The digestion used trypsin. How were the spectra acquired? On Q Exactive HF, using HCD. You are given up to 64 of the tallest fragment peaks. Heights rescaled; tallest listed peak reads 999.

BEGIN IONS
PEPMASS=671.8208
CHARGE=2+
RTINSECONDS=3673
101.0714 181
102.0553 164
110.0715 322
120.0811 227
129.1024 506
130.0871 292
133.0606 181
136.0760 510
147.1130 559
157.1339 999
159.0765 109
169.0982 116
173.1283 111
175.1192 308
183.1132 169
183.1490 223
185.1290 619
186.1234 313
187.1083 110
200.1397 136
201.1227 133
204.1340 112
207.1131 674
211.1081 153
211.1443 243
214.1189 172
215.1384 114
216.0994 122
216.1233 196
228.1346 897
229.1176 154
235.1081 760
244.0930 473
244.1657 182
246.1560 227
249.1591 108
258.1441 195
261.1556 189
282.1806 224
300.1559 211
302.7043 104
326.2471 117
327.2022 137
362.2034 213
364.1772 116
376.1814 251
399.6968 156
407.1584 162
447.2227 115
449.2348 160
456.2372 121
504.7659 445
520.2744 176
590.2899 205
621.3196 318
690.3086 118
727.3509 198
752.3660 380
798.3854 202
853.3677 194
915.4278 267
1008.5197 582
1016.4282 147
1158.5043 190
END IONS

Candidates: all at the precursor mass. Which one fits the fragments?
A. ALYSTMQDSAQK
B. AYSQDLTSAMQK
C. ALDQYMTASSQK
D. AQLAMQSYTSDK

ALDQYMTASSQK, candidate C.

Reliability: 0.99
Interpreted peaks:
ion	m/z
imm Q	101.0714
y1-18	129.1024
y1-17	130.0871
imm Y	136.0760
y1	147.1130
a2	157.1339
b2	185.1290
y2-17	258.1441
b3	300.1559
y3	362.2034
internal-DQY	407.1584
y4	449.2348
y5	520.2744
y6	621.3196
y7	752.3660
y8	915.4278
y10	1158.5043